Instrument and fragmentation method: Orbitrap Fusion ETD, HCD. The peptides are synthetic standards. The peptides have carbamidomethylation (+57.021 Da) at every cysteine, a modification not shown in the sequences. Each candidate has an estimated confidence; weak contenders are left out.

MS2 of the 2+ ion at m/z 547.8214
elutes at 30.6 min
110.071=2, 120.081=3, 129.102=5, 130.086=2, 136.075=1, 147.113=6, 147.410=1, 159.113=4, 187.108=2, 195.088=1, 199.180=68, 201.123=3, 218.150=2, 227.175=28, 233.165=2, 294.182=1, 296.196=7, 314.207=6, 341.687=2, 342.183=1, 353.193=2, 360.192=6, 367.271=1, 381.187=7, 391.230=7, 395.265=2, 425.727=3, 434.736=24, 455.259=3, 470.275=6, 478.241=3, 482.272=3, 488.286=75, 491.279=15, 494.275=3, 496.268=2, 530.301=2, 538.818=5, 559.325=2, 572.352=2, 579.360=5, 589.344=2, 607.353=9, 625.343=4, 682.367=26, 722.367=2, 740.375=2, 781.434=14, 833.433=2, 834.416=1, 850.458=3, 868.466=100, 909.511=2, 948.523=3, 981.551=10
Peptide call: LLSVGHPPFK 0.99
PTMs: none; Error: -0.2 ppm; Matched intensity: 92%; Cleavages seen: 9 of 9; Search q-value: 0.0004; Measured neutral mass: 1093.628 Da; Peptide ends: one end was not made by the enzyme; Residues whose order the peaks leave open: none
Ions assigned:
110.071=2 [immonium H], 120.081=3 [immonium F], 129.102=5 [y1-H2O], 130.086=2 [y1-NH3], 136.075=1 [unassigned], 147.113=6 [y1], 147.410=1 [unassigned], 159.113=4 [int. SV-CO], 187.108=2 [int. SV], 195.088=1 [int. GH], 199.180=68 [a2], 201.123=3 [int. LS], 218.150=2 [unassigned], 227.175=28 [b2], 233.165=2 [unassigned], 294.182=1 [y2], 296.196=7 [b3-H2O], 314.207=6 [b3], 341.687=2 [y6^2], 342.183=1 [int. PPF], 353.193=2 [unassigned], 360.192=6 [unassigned], 367.271=1 [unassigned], 381.187=7 [int. SVGH], 391.230=7 [y3], 395.265=2 [b4-H2O], 425.727=3 [y8-H2O^2], 434.736=24 [y8^2], 455.259=3 [unassigned], 470.275=6 [y4-H2O], 478.241=3 [unassigned], 482.272=3 [y9-H2O^2], 488.286=75 [y4], 491.279=15 [y9^2], 494.275=3 [unassigned], 496.268=2 [unassigned], 530.301=2 [unassigned], 538.818=5 [p-H2O^2], 559.325=2 [unassigned], 572.352=2 [unassigned], 579.360=5 [a6], 589.344=2 [b6-H2O], 607.353=9 [b6], 625.343=4 [y5], 682.367=26 [y6], 722.367=2 [unassigned], 740.375=2 [unassigned], 781.434=14 [y7], 833.433=2 [unassigned], 834.416=1 [unassigned], 850.458=3 [y8-H2O], 868.466=100 [y8], 909.511=2 [unassigned], 948.523=3 [b9], 981.551=10 [y9]